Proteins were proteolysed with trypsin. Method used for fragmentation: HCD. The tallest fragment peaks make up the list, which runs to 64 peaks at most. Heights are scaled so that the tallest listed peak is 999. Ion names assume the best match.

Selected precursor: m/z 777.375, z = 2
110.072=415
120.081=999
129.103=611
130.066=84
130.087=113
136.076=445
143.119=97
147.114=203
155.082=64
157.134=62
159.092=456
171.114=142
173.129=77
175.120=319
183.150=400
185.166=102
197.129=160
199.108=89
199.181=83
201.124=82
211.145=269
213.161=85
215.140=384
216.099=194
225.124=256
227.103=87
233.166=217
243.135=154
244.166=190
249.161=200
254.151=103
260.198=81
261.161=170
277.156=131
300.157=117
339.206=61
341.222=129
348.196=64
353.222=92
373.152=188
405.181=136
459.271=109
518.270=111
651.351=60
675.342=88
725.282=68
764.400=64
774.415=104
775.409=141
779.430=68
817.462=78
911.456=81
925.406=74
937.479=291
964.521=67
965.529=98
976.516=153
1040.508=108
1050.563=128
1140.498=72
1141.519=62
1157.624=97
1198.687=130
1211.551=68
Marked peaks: y_1 +R at 175.120, y_4 +VGQ at 459.271, y_6 +TD at 675.342, y_7 +V at 774.415, y_8 +Y at 937.479, y_9 +I at 1050.563, b_3 +ADW at 373.152, imm(Y) at 136.076, imm(W) at 159.092
Top hit: ADWMIYVTDVGQR [confident]
Elemental formula: C69H104N18O21S; Calculated mass: 1552.7344 Da; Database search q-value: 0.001; Stretches of unproven order: A1-W3, T8-D9, V10-Q12